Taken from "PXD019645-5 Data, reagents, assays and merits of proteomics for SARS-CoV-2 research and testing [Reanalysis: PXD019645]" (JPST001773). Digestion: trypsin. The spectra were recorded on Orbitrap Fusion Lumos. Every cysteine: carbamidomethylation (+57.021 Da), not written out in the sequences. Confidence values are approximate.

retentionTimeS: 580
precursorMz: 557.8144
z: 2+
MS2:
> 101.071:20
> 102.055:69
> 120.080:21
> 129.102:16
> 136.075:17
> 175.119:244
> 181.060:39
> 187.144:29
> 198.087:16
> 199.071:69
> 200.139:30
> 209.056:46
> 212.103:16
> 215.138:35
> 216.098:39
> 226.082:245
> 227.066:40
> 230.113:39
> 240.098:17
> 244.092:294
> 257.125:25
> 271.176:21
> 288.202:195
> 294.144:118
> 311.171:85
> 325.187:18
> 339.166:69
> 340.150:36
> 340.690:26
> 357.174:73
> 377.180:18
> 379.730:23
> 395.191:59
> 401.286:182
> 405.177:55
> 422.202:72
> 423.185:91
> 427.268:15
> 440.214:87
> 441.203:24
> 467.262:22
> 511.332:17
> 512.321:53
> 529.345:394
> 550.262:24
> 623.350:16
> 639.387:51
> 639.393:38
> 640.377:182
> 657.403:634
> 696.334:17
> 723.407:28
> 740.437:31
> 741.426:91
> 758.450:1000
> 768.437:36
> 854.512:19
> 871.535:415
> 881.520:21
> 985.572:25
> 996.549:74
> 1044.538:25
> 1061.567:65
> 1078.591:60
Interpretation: ENLTQQLLR
Est. probability: 99%
Mods: none
Elemental formula: C47H83N15O16
Precursor error: +0.0 ppm
Intensity explained: 78%
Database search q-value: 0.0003
Measured neutral mass: 1113.614 Da
Order not shown by the fragments: none
Interpreted peaks:
| m/z | ion |
|---|---|
| 101.07 | immonium Q |
| 102.06 | a1 |
| 175.12 | y1 |
| 187.14 | internal LT-CO |
| 212.10 | internal TQ-H2O |
| 215.14 | internal LT |
| 216.10 | a2 |
| 226.08 | b2-H2O |
| 227.07 | b2-NH3 |
| 230.11 | internal TQ |
| 244.09 | b2 |
| 257.13 | internal QQ |
| 271.18 | y2-NH3 |
| 288.20 | y2 |
| 339.17 | b3-H2O |
| 340.15 | b3-NH3 |
| 357.17 | b3 |
| 379.73 | y6++ |
| 401.29 | y3 |
| 427.27 | y7-H2O++ |
| 440.21 | b4-H2O |
| 511.33 | y4-H2O |
| 512.32 | y4-NH3 |
| 529.35 | y4 |
| 640.38 | y5-NH3 |
| 657.40 | y5 |
| 696.33 | b6-H2O |
| 740.44 | y6-H2O |
| 741.43 | y6-NH3 |
| 758.45 | y6 |
| 854.51 | y7-NH3 |
| 871.54 | y7 |
| 985.57 | y8 |